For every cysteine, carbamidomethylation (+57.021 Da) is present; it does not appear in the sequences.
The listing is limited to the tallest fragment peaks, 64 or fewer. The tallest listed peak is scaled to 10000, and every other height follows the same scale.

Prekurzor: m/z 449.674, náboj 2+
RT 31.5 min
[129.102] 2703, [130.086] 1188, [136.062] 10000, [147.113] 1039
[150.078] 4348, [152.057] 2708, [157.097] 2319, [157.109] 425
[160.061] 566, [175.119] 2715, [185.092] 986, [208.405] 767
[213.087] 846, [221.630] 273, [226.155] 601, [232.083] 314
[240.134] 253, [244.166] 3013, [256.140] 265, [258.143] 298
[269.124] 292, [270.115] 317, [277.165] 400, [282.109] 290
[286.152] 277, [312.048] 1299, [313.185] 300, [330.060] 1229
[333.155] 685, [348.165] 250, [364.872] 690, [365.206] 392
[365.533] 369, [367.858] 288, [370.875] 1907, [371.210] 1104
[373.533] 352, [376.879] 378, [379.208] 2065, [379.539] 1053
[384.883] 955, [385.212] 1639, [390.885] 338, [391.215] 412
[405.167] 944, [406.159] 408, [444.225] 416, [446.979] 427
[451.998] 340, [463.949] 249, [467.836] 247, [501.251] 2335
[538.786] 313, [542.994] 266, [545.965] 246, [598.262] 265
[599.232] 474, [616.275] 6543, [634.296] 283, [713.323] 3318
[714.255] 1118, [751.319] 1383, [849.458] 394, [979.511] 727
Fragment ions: 147.11: y1 +K | 244.17: y2 +P | 599.23: y5 +GMS(+79.97) | 714.26: y6 +D | 406.16: y7++ +P | 185.09: b2 +SP | 129.10: y1-H2O | 130.09: y1-NH3 | 226.16: y2-H2O | 313.19: y3-H3PO4 | 444.23: y4-H3PO4 | 501.25: y5-H3PO4 | 616.28: y6-H3PO4 | 713.32: y7-H3PO4 | 282.11: b3-H2O | 157.10: a2
Likeliest peptide: SPDGMS(+79.97)PK - firm
Modifications: phosphorylation on S6
Molecular formula: C33H56N9O16PS
Share of listed intensity explained: 37%
Cleavages seen: 5 of 7
From protein: Unconventional myosin-IXb (Myo9b, Q9QY06)
Residues: 1101-1108
Neutral mass: 897.333 Da
Stretches of unproven order: G4-S6

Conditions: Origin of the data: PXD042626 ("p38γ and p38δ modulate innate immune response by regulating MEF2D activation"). The sample derives from Mus musculus. Protease used: trypsin. Spectra from Q Exactive HF.